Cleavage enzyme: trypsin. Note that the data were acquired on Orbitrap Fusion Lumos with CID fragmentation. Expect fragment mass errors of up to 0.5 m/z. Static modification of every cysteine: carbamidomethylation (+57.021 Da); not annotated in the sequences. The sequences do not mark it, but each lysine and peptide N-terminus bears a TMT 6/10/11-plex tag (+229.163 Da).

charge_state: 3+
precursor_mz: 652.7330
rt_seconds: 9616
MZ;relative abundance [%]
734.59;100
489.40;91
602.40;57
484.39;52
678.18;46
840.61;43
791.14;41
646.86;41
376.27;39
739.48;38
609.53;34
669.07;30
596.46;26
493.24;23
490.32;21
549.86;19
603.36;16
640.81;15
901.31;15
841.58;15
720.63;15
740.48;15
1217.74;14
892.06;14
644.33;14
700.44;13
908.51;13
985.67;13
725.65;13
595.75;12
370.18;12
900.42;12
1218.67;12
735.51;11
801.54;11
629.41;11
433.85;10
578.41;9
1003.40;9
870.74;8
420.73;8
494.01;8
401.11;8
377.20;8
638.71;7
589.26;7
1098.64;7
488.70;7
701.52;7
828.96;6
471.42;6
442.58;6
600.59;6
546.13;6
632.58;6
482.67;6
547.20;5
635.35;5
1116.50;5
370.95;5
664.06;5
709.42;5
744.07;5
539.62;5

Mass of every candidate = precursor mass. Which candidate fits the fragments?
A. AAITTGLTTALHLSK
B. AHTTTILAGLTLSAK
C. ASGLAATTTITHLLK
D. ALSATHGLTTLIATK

Answer: C (ASGLAATTTITHLLK). Count of matched b and y ions: 6 for A, 8 for B, 19 for C and 7 for D.

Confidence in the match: 0.99
Peaks accounted for:
* 370.18 = b_2-H2O or y_4++
* 376.27 = y_1
* 377.20 = y_1 13C
* 420.73 = y_5++
* 471.42 = y_2-H2O
* 489.40 = y_2
* 490.32 = y_2 13C
* 549.86 = b_10-H2O++
* 578.41 = y_8++
* 602.40 = y_3
* 603.36 = y_3 13C
* 609.53 = b_11++
* 629.41 = b_5
* 646.86 = prec-H2O+++
* 669.07 = b_12-H2O++
* 678.18 = b_12++
* 700.44 = b_6
* 701.52 = b_6 13C
* 725.65 = b_13-H2O++
* 734.59 = b_13++
* 739.48 = y_4
* 740.48 = y_4 13C
* 791.14 = b_14++
* 801.54 = b_7
* 840.61 = y_5
* 841.58 = y_5 13C
* 1098.64 = b_10-H2O
* 1217.74 = b_11
* 1218.67 = b_11 13C